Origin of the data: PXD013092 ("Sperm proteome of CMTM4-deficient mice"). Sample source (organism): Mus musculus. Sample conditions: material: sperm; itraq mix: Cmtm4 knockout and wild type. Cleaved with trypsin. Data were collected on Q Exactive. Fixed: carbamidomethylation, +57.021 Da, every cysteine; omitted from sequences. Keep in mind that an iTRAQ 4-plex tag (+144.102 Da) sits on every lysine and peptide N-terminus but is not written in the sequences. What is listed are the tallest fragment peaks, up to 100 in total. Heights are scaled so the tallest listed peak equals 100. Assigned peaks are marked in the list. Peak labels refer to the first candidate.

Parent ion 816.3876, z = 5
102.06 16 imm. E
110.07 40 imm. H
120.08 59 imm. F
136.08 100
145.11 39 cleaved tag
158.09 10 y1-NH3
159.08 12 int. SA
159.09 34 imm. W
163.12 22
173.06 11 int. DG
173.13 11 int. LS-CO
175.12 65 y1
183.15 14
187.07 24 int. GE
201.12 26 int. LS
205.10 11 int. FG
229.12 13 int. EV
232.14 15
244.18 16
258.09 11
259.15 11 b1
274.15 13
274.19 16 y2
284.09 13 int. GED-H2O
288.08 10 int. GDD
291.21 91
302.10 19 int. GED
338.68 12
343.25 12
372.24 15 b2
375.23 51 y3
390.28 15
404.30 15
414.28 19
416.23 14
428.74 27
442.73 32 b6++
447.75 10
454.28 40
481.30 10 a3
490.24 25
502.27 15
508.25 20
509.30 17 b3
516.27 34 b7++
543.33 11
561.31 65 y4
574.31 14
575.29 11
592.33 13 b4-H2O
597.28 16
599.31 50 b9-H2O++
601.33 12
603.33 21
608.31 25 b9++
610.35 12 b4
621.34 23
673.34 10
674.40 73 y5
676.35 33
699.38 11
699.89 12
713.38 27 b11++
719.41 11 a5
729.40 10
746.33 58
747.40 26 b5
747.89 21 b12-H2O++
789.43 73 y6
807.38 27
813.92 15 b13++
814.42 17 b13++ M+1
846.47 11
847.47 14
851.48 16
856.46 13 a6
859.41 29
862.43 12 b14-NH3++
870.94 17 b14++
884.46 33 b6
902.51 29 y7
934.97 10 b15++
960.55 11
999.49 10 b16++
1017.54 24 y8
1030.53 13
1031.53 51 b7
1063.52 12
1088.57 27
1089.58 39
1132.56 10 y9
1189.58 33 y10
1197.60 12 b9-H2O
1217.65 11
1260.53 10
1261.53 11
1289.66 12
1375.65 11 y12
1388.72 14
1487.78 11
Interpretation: NLHTHHFPSPLSNNQEVSAFGEDGEGDDLDLWTVR
Chance of being right: 0.99
Modifications: only the fixed ones; Formula: C175[13C]3H261N50[15N]O60; Monoisotopic mass: 4076.9011 Da; Mass error: +0.1 ppm; Backbone bonds with an ion: 24 of 34; Taxon: Mus musculus; Residues the ladder does not order: P8-S9, P10-L11, S12-N13, V17-D23, G24-E25